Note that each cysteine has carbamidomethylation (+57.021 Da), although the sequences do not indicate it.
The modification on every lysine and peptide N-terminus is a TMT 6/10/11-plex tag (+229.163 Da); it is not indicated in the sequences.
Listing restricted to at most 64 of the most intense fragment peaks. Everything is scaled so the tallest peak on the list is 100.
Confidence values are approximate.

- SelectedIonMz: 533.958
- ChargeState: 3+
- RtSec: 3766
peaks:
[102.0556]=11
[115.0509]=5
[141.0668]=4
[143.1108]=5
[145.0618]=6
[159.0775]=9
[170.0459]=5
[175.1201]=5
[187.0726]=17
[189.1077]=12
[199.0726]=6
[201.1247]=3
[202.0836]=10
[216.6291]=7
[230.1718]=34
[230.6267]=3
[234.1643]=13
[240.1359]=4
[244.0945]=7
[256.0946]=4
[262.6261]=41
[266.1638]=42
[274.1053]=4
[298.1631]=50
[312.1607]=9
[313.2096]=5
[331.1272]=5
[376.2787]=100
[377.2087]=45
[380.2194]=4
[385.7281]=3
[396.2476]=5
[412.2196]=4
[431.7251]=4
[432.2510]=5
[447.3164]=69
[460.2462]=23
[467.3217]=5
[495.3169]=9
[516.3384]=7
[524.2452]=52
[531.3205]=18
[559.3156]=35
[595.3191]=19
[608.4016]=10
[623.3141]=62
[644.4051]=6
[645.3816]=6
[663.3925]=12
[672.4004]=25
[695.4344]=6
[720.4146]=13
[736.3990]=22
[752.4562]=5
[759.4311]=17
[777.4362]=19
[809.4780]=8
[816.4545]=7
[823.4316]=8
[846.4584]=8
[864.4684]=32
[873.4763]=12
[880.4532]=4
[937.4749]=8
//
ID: M(ox)M(ox)VLSGGESAK (prob. 0.99)
Theoretical neutral mass: 1598.8414 Da | Backbone bonds with an ion: 9 of 10 | Protein: ABC transporter related (Dhaf_3134, B8G096) | Residues the ladder does not order: E8-S9
Fragment annotation: immonium E at 102.0556 | GG internal at 115.0509 | SA-H2O internal at 141.0668 | SG internal at 145.0618 | SA internal at 159.0775 | GE internal at 187.0726 | LS internal at 201.1247 | SGG internal at 202.0836 | intact tag at 230.1718 | GGE internal at 244.0945 | GES-H2O internal at 256.0946 | GES internal at 274.1053 | SGGE internal at 331.1272 | y1 at 376.2787 | b1 at 377.2087 | y6-H2O^2 at 380.2194 | y2 at 447.3164 | b2-CH4SO at 460.2462 | y3-H2O at 516.3384 | b2 at 524.2452 | b3-CH4SO at 559.3156 | a3 at 595.3191 | b3 at 623.3141 | y4-H2O at 645.3816 | y4 at 663.3925 | b4-CH4SO at 672.4004 | y5 at 720.4146 | b4 at 736.3990 | y6-H2O at 759.4311 | y6 at 777.4362 | b6-CH4SO at 816.4545 | b5 at 823.4316 | y7-H2O at 846.4584 | y7 at 864.4684 | b7-CH4SO at 873.4763 | b6 at 880.4532 | b7 at 937.4749

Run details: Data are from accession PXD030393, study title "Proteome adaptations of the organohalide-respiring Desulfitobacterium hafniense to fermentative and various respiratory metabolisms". The sample analysed here came from Desulfitobacterium hafniense DCB-2. The sample: strain: DCB-2; material: cells; extract: OFF-Gel peptide fraction; fraction: 07. Protease: trypsin. Tandem mass spectra were obtained on Orbitrap Fusion Lumos by means of HCD fragmentation.